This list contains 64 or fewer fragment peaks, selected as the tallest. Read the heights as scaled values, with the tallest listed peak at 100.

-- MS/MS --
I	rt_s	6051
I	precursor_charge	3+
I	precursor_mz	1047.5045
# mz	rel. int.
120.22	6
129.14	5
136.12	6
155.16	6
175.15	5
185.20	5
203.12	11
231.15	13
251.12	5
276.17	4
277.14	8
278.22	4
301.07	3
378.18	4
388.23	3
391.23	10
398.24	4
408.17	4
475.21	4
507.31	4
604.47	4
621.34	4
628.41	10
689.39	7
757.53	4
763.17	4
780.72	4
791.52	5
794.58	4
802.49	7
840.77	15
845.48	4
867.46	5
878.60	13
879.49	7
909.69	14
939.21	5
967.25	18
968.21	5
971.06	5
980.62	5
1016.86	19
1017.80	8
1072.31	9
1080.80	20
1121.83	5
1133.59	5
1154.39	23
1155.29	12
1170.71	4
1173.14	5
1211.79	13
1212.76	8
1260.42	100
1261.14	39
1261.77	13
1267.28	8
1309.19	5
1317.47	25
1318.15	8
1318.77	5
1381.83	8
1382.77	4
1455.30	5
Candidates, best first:
#1 VMFENPDFQVDEESEEFRLLN[Deamidated]PLVSR - 0.75
#2 VMFENPDFQ[Deamidated]VDEESEEFRLLNPLVSR - 0.05
#3 VMFENPDFQVDEESEEFRLLNPLVSR with an M+1 precursor - 0.05
Protein: Nucleolar protein 10 (Nol10, Q5RJG1)
Labelled peaks (first sequence): 120.22 (Imm-F), 175.15 (y1), 203.12 (a2), 231.15 (b2), 378.18 (b3), 507.31 (b4), 621.34 (b5), 840.77 (y21(3+)), 845.48 (y14(2+)), 909.69 (y15(2+)), 967.25 (y16(2+)), 1016.86 (y17(2+)), 1072.31 (y18-H2O(2+)), 1080.80 (y18(2+)), 1154.39 (y19(2+)), 1211.79 (y20(2+)), 1260.42 (y21(2+)), 1317.47 (y22(2+))

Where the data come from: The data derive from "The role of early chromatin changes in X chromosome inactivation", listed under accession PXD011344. Sample origin: Mus musculus. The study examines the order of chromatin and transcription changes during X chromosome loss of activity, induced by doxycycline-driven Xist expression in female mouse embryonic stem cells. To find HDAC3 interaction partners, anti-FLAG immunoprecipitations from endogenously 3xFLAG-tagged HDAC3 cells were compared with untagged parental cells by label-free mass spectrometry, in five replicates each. Recorded for this sample: strain: TX1072 female embryonic stem cell line or derived clone; material: embryonic stem cell nuclear extract; extract: anti-FLAG immunoprecipitation, on-bead digest. Digest: trypsin. Recorded with HCD fragmentation (instrument: Orbitrap Fusion). The fragment scans are low resolution (about ±0.5 m/z).